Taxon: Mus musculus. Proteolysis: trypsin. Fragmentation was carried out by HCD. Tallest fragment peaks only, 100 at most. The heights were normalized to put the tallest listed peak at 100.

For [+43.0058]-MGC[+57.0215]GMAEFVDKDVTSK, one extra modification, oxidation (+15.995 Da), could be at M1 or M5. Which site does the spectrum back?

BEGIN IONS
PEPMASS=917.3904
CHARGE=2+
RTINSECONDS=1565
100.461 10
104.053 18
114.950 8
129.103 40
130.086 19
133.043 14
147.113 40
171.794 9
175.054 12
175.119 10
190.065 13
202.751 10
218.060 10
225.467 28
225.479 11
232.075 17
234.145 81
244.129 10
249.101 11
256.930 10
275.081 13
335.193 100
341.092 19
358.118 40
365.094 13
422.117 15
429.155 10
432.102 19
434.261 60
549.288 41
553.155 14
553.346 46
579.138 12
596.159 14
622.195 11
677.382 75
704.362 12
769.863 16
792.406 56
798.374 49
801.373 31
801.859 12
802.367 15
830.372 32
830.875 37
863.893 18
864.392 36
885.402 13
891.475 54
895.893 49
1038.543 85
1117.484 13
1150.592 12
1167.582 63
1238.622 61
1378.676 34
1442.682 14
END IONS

The site is M5, that is, [+43.0058]-MGC[+57.0215]GM[+15.9949]AEFVDKDVTSK. The modification must be on M5, not on M1, to fit b2 at 232.075, y15^2 at 830.372 and y13 at 1442.682.

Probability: 85%
Fragment matches: 104.053 = Imm-M, 129.103 = y1-H2O, 130.086 = y1-NH3, 133.043 = Imm-C(cam), 147.113 = y1, 175.054 = b1, 190.065 = internal-GC[+57.0215]-CO, 218.060 = internal-GC[+57.0215], 232.075 = b2, 234.145 = y2, 244.129 = internal-DK, 275.081 = internal-GC[+57.0215]G, 335.193 = y3, 365.094 = internal-C[+57.0215]GM[+15.9949], 422.117 = internal-GC[+57.0215]GM[+15.9949], 434.261 = y4, 549.288 = y5, 596.159 = b5, 677.382 = y6, 769.863 = y14-CH4SO^2, 792.406 = y7, 798.374 = y15-CH4SO^2, 801.859 = y14^2, 802.367 = y14^2 isotope, 830.372 = y15^2, 830.875 = y15^2 isotope, 891.475 = y8, 1038.543 = y9, 1167.582 = y10, 1238.622 = y11, 1378.676 = y13-CH4SO, 1442.682 = y13